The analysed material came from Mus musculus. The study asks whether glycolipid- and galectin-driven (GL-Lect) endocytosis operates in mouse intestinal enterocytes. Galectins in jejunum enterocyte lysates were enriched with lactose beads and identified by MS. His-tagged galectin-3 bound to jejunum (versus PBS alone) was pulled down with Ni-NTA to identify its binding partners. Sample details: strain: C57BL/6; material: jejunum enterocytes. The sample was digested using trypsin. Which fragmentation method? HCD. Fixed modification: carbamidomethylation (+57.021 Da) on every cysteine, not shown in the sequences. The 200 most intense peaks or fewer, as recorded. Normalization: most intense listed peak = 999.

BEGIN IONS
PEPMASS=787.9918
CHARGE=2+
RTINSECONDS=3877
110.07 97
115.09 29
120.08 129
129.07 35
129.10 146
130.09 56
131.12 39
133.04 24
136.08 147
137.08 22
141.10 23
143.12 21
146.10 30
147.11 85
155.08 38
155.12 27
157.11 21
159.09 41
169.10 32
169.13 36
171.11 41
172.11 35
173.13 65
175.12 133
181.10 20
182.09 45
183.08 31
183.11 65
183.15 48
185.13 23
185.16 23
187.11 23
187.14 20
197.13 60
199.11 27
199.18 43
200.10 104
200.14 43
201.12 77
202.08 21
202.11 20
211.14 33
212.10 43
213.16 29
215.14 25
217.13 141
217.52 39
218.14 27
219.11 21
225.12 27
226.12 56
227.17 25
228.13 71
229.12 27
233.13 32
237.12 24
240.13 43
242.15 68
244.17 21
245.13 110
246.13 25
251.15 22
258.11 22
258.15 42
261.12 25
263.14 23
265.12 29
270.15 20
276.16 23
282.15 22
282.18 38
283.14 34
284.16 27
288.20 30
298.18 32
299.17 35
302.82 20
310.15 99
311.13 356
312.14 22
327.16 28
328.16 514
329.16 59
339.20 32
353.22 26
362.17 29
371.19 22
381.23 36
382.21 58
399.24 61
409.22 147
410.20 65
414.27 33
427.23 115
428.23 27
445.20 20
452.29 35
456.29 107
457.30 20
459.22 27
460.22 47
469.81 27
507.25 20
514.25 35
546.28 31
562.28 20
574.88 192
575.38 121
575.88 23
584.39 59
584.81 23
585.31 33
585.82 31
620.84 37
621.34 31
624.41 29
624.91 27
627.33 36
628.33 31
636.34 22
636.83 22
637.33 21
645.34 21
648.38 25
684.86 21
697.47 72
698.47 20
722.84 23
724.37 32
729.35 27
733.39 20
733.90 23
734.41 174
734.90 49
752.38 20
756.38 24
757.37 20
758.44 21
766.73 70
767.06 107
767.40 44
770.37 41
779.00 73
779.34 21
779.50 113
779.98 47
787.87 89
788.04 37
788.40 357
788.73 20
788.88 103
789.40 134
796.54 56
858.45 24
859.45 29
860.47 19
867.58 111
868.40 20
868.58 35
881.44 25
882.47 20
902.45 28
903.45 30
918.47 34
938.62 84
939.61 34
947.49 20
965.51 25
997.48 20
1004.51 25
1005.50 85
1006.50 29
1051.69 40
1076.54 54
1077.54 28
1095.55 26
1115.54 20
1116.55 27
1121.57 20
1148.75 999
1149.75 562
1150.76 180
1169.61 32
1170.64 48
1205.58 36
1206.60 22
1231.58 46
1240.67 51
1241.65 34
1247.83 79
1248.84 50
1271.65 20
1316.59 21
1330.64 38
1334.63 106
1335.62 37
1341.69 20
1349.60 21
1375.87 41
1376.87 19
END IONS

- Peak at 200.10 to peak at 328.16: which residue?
  gap=128.06; residue=glutamine (Q); residue mass=128.06

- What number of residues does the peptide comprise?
  Length: 15 residues.

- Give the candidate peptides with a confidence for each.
    QAQVPLAAVIKPLAR - 99%

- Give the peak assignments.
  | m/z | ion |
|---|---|
| 175.12 | y1 |
| 456.29 | y4 |
| 584.39 | y5 |
| 697.47 | y6 |
| 796.54 | y7 |
| 867.58 | y8 |
| 938.62 | y9 |
| 469.81 | y9 2+ |
| 1051.69 | y10 |
| 1148.75 | y11 |
| 574.88 | y11 2+ |
| 1247.83 | y12 |
| 624.41 | y12 2+ |
| 1375.87 | y13 |
| 200.10 | b2 |
| 328.16 | b3 |
| 427.23 | b4 |
| 157.11 | y1-H2O |
| 182.09 | b2-H2O |
| 183.08 | b2-NH3 |
| 310.15 | b3-H2O |
| 311.13 | b3-NH3 |
| 409.22 | b4-H2O |
| 410.20 | b4-NH3 |
| 507.25 | b5-NH3 |
| 172.11 | a2 |
| 399.24 | a4 |
| 143.12 | internal AV-CO |
| 169.13 | internal VP-CO |
| 171.11 | internal AV |
| 183.15 | internal PL-CO |
| 185.13 | internal LA |
| 185.16 | internal VI-CO |
| 197.13 | internal VP |
| 200.14 | internal QV-CO |
| 211.14 | internal PL |
| 213.16 | internal VI |
| 228.13 | internal QV |
| 242.15 | internal AAV |
| 282.18 | internal PLA |
| 299.17 | internal AQV |
| 353.22 | internal PLAA |
| 452.29 | internal PLAAV |
| 312.14 | b3-NH3 M+1 |
| 329.16 | b3 M+1 |
| 428.23 | b4 M+1 |
| 457.30 | y4 M+1 |
| 575.38 | y11 2+ M+1 |
| 575.88 | y11 2+ M+2 |
| 624.91 | y12 2+ M+1 |
| 698.47 | y6 M+1 |
| 939.61 | y9 M+1 |
| 1149.75 | y11 M+1 |
| 1150.76 | y11 M+2 |
| 1248.84 | y12 M+1 |
| 1376.87 | y13 M+1 |

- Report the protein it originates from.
  SEC24 homolog C, COPII coat complex component (Sec24c, G3X972), residues 392 to 406.